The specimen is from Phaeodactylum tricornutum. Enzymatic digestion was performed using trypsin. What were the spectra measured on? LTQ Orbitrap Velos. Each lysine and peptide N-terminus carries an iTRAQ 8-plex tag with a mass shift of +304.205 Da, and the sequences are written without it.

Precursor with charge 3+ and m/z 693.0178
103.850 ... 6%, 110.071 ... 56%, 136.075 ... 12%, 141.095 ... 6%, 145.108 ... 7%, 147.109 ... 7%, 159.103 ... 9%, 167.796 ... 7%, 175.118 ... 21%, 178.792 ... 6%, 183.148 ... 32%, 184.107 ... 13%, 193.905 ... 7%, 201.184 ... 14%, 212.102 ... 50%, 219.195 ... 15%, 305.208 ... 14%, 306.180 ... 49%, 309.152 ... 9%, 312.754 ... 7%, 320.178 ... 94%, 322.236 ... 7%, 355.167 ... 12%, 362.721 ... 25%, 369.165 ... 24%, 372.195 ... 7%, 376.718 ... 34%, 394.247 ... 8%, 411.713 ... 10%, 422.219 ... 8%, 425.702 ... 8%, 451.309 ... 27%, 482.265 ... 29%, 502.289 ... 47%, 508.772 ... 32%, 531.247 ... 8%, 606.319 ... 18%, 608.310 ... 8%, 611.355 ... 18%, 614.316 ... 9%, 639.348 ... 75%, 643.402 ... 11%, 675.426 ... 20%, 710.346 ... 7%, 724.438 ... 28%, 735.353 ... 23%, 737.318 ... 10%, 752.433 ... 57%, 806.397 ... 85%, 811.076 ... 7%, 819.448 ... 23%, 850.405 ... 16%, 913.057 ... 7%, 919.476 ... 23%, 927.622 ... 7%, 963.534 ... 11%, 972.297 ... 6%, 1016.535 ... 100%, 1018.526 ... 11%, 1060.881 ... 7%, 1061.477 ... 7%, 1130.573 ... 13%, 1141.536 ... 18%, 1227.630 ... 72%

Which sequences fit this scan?
S(ph)QHIPNPIAESSSVAR
ID confidence: high
Alternatives: -

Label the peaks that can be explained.
y1 (175.12) | y6 (606.32) | y7 (735.35) | y8 (806.40) | y9 (919.48) | y10 (1016.54) | y10^2 (508.77) | y11 (1130.57) | y12 (1227.63) | y12^2 (614.32) | b3 (737.32) | b3^2 (369.17) | b4 (850.41) | b4^2 (425.70) | b6^2 (531.25) | b2-H3PO4 (502.29) | b3-H3PO4 (639.35) | b3-H3PO4^2 (320.18) | b4-H3PO4 (752.43) | b4-H3PO4^2 (376.72) | b6-H3PO4 (963.53) | b6-H3PO4^2 (482.27) | b7-NH3 (1141.54) | int(PN-CO) (184.11) | int(PN) (212.10) | int(PNP) (309.15) | imm(H) (110.07) | tag ion (305.21)